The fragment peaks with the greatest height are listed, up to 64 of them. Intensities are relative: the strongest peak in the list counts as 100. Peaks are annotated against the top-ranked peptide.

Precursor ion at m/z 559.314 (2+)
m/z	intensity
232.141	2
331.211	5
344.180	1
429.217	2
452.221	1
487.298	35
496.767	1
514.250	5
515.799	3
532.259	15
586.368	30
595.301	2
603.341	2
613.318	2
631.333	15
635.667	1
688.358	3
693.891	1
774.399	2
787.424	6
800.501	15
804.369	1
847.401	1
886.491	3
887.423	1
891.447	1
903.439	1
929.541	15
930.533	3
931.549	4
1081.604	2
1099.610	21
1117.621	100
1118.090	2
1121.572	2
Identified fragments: 232.141 y2 +GR, 331.211 y3 +V, 487.298 y5 +GV, 586.368 y6 +V, 800.501 y7 +K[+86.0368], 929.541 y8 +E, 515.799 y9²⁺ +T, 532.259 b4, 631.333 b5 +V, 688.358 b6 +G, 787.424 b7 +V, 886.491 b8 +V, 514.250 b4-H2O, 613.318 b5-H2O, 603.341 a5, 1117.621 p, 344.180 int EK[+86.0368]
Best hit: STEK[+86.0368]VGVVGR
Certainty: probable, 90%
Modified residues: hydroxyisobutyrylation on K4
Intensity explained: 84%
Backbone bonds with an ion: 8 of 9

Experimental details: The specimen is from Mus musculus. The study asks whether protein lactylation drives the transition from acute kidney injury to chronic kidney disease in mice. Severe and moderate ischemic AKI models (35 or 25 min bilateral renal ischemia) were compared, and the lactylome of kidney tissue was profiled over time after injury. Experimental condition: material: kidney. Digestion enzyme: trypsin. The data come from timsTOF Pro. The peak lists were processed by MaxQuant, which moves fragments of known charge to their 1+ m/z.